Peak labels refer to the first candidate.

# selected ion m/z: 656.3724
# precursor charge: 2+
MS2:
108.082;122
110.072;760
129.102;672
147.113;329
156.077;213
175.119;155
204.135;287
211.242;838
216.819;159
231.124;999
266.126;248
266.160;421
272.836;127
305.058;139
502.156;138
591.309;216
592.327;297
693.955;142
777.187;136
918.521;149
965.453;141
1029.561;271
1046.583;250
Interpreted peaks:
110.07 H immonium
129.10 y1-H2O+
266.16 b2+
147.11 y1+
592.33 y12++
204.14 y2+
1029.56 y11-NH3+
1046.58 y11+
266.13 int(HQ)
591.31 y7+
918.52 y10+
ID: KHQTLLGATGTGK
ID confidence: very strong, 99%
Calculated mass: 1310.7306 Da | Bond coverage: 6 of 12 | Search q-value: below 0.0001 | Species: Bacillus subtilis | Order not shown by the fragments: T4-L6, G7-T11

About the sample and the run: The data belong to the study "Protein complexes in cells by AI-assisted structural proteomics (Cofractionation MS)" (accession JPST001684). In terms of species, the sample is from Bacillus subtilis subsp. subtilis str. 168. Digestion protease: trypsin. Spectra were acquired on Q Exactive.